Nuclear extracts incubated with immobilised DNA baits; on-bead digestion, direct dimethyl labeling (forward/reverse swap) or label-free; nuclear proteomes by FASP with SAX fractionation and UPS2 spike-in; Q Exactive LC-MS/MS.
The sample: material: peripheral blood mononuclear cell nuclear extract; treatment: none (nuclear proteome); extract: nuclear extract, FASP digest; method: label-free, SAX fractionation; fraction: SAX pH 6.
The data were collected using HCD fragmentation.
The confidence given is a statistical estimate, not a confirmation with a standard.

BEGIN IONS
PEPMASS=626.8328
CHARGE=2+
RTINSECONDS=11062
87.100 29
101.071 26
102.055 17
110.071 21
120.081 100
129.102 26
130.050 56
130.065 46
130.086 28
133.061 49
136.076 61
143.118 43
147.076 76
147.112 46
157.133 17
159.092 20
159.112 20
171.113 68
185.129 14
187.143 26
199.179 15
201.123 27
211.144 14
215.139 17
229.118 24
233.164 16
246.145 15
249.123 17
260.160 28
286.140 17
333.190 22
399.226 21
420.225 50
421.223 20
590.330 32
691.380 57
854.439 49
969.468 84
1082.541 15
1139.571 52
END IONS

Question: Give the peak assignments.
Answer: 147.11 (y1 +K), 333.19 (y2 +W), 420.23 (y3 +S), 590.33 (y5 +GI), 691.38 (y6 +T), 854.44 (y7 +Y), 969.47 (y8 +D), 1082.54 (y9 +L), 1139.57 (y10 +G), 171.11 (b2 +LG), 399.23 (b4 +LD), 129.10 (y1-18), 130.09 (y1-17), 143.12 (a2), 201.12 (int(IS)), 229.12 (int(LD)), 286.14 (int(GLD)), 136.08 (immonium Y), 159.09 (immonium W)

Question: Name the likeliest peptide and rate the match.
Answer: {"LGLDYTGISWK": 0.99}

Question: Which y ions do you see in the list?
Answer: y1, y2, y3, y5, y6, y7, y8, y9 and y10.

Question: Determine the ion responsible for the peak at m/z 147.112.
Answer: The m/z 147.112 peak is y1, meaning the last residue (K), charge 1+.

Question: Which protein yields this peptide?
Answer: Xaa-Pro aminopeptidase 1 (XPNPEP1, Q9NQW7), residues 169 to 179.